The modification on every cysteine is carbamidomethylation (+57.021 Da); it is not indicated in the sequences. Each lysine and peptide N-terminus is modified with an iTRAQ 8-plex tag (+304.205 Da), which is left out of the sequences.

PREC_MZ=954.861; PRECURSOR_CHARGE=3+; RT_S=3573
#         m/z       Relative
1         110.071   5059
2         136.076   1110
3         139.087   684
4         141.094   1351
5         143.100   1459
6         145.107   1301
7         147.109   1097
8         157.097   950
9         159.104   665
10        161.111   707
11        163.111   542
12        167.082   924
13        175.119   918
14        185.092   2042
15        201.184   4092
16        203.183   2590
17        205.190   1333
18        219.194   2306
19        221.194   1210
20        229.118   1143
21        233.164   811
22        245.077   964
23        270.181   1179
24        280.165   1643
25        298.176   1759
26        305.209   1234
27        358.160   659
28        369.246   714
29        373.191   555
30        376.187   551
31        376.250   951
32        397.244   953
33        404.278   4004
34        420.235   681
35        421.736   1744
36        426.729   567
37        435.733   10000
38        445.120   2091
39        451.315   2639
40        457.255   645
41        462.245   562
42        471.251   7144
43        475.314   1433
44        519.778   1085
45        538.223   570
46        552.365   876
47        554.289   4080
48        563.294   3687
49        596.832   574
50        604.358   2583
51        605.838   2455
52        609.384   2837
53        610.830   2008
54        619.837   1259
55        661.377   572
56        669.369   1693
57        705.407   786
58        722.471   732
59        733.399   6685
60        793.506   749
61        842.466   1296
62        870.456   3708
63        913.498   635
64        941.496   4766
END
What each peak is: y1+ at 451.32; y2+ at 552.37; y3+ at 609.38; y4+ at 722.47; y5+ at 793.51; b1+ at 404.28; b2+ at 475.31; b3+ at 604.36; b4+ at 733.40; b5+ at 870.46; b5++ at 435.73; b6+ at 941.50; b6++ at 471.25; b7++ at 519.78; b8++ at 563.29; b9++ at 619.84; b10++ at 669.37; b5-H2O++ at 426.73; b6-H2O++ at 462.25; b8-H2O++ at 554.29; b9-H2O++ at 610.83; a4+ at 705.41; a5+ at 842.47; a6+ at 913.50; int(PS-CO) at 157.10; int(PS-H2O) at 167.08; int(PS) at 185.09; int(ID) at 229.12; int(DE) at 245.08; int(PSI-H2O) at 280.17; int(PSI) at 298.18; int(IDE) at 358.16; int(FID) at 376.19; int(PSIV) at 397.24; H immonium at 110.07; cleaved tag at 305.21
Peptide matches:
* VAEEHAPSIVFIDEIDAIGTK, probability 0.99
Modifications: only the fixed ones; Intensity explained: 71%; Backbone bonds with an ion: 15 of 20; From protein: 26S proteasome regulatory subunit 4 (Psmc1, P62193); Residues: 273-293; Observed mass: 2861.561 Da

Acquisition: Taxon: Rattus rattus. The sample: material: INS-1E insulinoma cells; strain: INS-1E. The proteins underwent trypsin digestion. Run on LTQ Orbitrap Velos, fragmented with HCD.